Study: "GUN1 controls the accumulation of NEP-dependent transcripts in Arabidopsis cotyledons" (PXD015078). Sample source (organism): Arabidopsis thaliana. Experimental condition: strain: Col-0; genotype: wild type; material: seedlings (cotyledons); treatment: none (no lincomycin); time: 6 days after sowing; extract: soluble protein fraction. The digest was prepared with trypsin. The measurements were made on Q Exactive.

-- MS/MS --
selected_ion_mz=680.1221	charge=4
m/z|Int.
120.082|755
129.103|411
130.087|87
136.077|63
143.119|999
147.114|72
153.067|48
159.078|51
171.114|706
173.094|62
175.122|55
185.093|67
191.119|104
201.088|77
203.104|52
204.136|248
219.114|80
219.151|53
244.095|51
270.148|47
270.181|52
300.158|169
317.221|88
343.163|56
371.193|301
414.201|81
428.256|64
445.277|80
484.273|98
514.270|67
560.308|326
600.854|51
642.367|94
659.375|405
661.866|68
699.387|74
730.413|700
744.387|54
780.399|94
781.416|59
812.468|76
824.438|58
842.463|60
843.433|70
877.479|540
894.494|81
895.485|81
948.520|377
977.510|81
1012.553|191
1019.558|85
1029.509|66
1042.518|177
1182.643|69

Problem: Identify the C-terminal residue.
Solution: It is lysine (K).

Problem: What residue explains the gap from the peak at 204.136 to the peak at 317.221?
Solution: Delta = 113.085; match: leucine or isoleucine (L/I) (residue mass 113.084).

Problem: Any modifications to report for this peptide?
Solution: Yes, the following: oxidation on M9.

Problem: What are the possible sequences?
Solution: AVEAIKPGM[+15.9949]VLGLGTGSTAAFAVDQIGK
Match probability: 0.99

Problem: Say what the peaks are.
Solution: 120.082 immonium F | 129.103 y(1)-H2O | 130.087 y(1)-NH3 | 143.119 a(2) | 147.114 y(1) | 159.078 internal GT | 171.114 b(2) | 173.094 internal TA | 191.119 internal AF-CO | 201.088 internal EA | 204.136 y(2) | 219.114 internal AF | 244.095 internal DQ | 270.181 internal VLG | 300.158 b(3) | 317.221 y(3) | 343.163 internal VDQ | 371.193 b(4) | 414.201 internal AVDQ | 428.256 y(4)-NH3 | 445.277 y(4) | 484.273 b(5) | 514.270 internal PGM[+15.9949]VL | 560.308 y(5) | 659.375 y(6) | 730.413 y(7) | 877.479 y(8) | 894.494 y(19)-NH3²⁺ | 895.485 b(9)-H2O | 948.520 y(9) | 1012.553 b(10) | 1019.558 y(10) | 1182.643 b(12)

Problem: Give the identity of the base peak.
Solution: The peak at m/z 143.119 is a(2): the first 2 residues (AV), charge 1+, minus CO.

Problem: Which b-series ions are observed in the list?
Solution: b2, b3, b4, b5, b10 and b12.

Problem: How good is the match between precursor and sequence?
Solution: m/z (calc) = 680.1190; error = +4.5 ppm.